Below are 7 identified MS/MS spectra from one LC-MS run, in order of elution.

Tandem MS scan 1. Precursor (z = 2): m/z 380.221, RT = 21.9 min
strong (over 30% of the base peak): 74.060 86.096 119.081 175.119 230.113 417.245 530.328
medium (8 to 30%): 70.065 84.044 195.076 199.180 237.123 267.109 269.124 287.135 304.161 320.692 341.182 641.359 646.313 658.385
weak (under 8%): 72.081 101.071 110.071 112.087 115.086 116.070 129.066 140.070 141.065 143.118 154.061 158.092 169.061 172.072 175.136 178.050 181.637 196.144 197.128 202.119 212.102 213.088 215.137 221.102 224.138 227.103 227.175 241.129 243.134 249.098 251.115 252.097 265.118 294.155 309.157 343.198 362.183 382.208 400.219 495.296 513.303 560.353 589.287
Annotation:
y1 175.119
y2 304.161
y3 417.245
y4 530.328
y6 658.385
b3 230.113
b4 343.198
y1-NH3 158.092
y2-NH3 287.135
y3-NH3 400.219
y4-NH3 513.303
y6-NH3 641.359
y6-H2O^2+ 320.692
b2-H2O 141.065
b3-H2O 212.102
a1 74.060
a3 202.119
internal GA-CO 101.071
internal GA 129.066
internal LL-CO 199.180
internal LE-CO 215.137
internal LL 227.175
internal LE 243.134
immonium E-H2O 84.044
immonium L/I 86.096
immonium R-NH3 112.087
Plausible peptides: {"TGALLER": "99%"}

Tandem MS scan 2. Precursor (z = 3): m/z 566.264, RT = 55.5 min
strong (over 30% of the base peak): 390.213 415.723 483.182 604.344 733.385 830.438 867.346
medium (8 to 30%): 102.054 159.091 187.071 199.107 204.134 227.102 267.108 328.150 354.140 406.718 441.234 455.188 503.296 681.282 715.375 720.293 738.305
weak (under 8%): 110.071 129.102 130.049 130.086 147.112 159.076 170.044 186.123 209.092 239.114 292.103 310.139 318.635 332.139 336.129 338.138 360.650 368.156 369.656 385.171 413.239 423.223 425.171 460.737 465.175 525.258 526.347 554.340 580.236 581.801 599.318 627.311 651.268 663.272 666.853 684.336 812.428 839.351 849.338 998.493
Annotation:
y1 147.112
y2 204.134
y3 390.213
y4 503.296
y5 604.344
y6 733.385
y7 830.438
y7^2+ 415.723
b3 354.140
b4 483.182
b5 580.236
b6 681.282
b7 738.305
b7^2+ 369.656
b8 867.346
y1-H2O 129.102
y1-NH3 130.086
y2-H2O 186.123
y6-H2O 715.375
y7-H2O 812.428
y7-H2O^2+ 406.718
y9-H2O 998.493
b3-H2O 336.129
b4-H2O 465.175
b6-H2O 663.272
b6-H2O^2+ 332.139
b7-H2O 720.293
b7-H2O^2+ 360.650
b8-H2O 849.338
b8-H2O^2+ 425.171
a4 455.188
a8 839.351
internal TG 159.076
internal GE 187.071
internal PT 199.107
internal EP-H2O 209.092
internal EP 227.102
internal TH 239.114
internal HE 267.108
internal EPT-H2O 310.139
internal EPT 328.150
internal THE 368.156
internal EPTG 385.171
internal PETL 441.234
internal PETLW 627.311
internal PETLWG 684.336
immonium E 102.054
immonium H 110.071
immonium W 159.091
Plausible peptides: {"DTHEPTGEPETLWGK": "99%"}

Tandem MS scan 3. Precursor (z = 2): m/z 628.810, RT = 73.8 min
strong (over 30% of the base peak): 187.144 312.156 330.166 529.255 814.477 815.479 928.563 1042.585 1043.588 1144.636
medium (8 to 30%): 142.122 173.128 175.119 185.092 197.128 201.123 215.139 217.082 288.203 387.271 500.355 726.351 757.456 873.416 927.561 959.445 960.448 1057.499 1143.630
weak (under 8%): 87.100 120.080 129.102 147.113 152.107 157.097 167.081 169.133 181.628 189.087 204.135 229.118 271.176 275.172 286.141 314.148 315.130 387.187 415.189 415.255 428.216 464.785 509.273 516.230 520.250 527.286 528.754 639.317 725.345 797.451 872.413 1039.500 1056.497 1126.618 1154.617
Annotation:
y1 147.113
y2 204.135
y3 275.172
y5 509.273
y7 725.345
y8 872.413
y9 959.445
y10 1056.497
y10^2+ 528.754
b2 201.123
y1-H2O 129.102
a2 173.128
immonium F 120.080
Plausible peptides: {"SLPSFSESFAGK": "90%"}

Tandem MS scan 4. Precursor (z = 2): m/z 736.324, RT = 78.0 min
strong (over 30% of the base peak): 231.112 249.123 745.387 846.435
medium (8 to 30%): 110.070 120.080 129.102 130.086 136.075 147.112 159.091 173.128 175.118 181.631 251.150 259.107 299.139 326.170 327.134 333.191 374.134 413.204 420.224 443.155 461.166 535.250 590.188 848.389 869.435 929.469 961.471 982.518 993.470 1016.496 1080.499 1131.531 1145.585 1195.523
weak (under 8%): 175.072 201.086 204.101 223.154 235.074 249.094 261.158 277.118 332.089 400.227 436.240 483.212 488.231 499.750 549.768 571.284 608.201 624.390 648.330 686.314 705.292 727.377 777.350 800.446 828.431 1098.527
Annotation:
y1 147.112
y2 333.191
y3 420.224
y4 535.250
y5 648.330
y6 745.387
y7 846.435
y8 993.470
y9 1080.499
y10 1195.523
b2 277.118
y1-H2O 129.102
y1-NH3 130.086
y6-H2O 727.377
y7-H2O 828.431
y8-CH4SO 929.469
y8-H2O^2+ 488.231
y9-CH4SO 1016.496
y10-CH4SO 1131.531
b2-H2O 259.107
b3-H2O 374.134
b4-H2O 461.166
b5-H2O 608.201
a2 249.123
internal SM[Oxidation] 235.074
internal PLD 326.170
internal PLDS 413.204
immonium F 120.080
immonium W 159.091
Plausible peptides: {"EFDSM[Oxidation]TPLDSWK": "99%"}

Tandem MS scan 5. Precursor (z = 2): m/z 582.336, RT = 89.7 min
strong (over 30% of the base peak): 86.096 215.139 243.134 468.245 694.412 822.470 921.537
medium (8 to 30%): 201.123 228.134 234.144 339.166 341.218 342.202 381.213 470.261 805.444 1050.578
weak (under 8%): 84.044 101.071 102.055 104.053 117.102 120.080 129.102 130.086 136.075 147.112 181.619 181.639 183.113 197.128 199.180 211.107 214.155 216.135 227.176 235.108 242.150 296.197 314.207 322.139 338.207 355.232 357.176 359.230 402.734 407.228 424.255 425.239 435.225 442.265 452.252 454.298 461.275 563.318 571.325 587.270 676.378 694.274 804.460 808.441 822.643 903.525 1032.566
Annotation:
y1 147.112
y2 234.144
y3 381.213
y4 468.245
y6 694.412
y7 822.470
y8 921.537
y8^2+ 461.275
y9 1050.578
b2 243.134
b3 342.202
b4 470.261
y1-H2O 129.102
y1-NH3 130.086
y2-H2O 216.135
y5-H2O 563.318
y7-H2O 804.460
y7-NH3 805.444
y7-H2O^2+ 402.734
y8-H2O 903.525
y9-H2O 1032.566
b4-H2O 452.252
a2 215.139
a3 314.207
a4 442.265
internal LS-H2O 183.113
internal IL-CO 199.180
internal LS 201.123
internal QI-CO 214.155
internal IL 227.176
internal VQ 228.134
internal SF 235.108
internal QI 242.150
internal SFS 322.139
internal EVQ-H2O 339.166
internal VQI 341.218
internal QIL 355.232
internal EVQ 357.176
internal LSFS 435.225
immonium E-H2O 84.044
immonium L/I 86.096
immonium Q 101.071
immonium E 102.055
immonium F 120.080
Plausible peptides: {"LEVQILSFSK": "99%"}

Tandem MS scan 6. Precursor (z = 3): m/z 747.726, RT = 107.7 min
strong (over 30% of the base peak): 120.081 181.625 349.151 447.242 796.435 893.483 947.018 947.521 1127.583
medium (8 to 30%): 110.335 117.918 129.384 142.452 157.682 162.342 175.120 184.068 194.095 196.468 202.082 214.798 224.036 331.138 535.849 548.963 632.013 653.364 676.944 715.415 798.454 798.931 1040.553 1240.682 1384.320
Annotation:
y1 175.120
y7 796.435
y8 893.483
y8^2+ 447.242
y9 1040.553
y10 1127.583
y11 1240.682
y17^2+ 947.018
b2 202.082
b3 349.151
b2-H2O 184.068
b3-H2O 331.138
internal PSLQNL 653.364
immonium F 120.081
y17^2+ 13C 947.521
Plausible peptides: {"NSFPSLQNLLSFPPPKPSDR": "90%"}

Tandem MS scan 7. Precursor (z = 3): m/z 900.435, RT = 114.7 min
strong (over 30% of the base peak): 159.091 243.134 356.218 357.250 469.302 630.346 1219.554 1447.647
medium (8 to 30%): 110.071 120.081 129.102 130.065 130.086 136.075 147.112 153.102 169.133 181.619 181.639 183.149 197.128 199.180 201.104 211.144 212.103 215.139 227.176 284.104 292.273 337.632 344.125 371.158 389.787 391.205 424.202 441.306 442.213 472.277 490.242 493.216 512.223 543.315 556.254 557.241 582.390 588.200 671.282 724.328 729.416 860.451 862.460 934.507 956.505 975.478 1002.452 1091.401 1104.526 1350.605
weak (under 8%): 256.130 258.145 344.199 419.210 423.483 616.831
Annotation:
y1 147.112
y3 357.250
y4 472.277
y5 543.315
y6 630.346
y7 729.416
y8 860.451
y9 975.478
y10 1104.526
y11 1219.554
y13 1447.647
y13^2+ 724.328
b2 243.134
b3 356.218
b4 469.302
b5 582.390
y1-H2O 129.102
y1-NH3 130.086
a2 215.139
a4 441.306
internal PI-CO 183.149
internal LL-CO 199.180
internal PI 211.144
internal NP 212.103
internal LL 227.176
internal PGT 256.130
internal VSA 258.145
internal PMD 344.125
internal DPGT 371.158
internal PGTWN 556.254
internal PMDED 588.200
immonium W 159.091
Plausible peptides: {"IELLIDPGTWNPMDEDMVSADPIK": "99%"}
Protein: Acetyl-coenzyme A carboxylase carboxyl transferase subunit beta, chloroplastic (accD, P56765) | Location: 262-285

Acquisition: This sample is of Arabidopsis thaliana origin. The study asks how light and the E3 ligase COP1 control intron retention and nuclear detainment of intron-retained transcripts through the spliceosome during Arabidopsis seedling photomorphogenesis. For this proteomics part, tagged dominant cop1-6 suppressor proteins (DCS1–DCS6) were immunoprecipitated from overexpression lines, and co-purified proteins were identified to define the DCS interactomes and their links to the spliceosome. Sample details: genotype: DCS3 overexpression (HA tag); treatment: immunoprecipitation bait DCS3 (HA tag). Cleavage enzyme: trypsin. Setup: Orbitrap Fusion, HCD.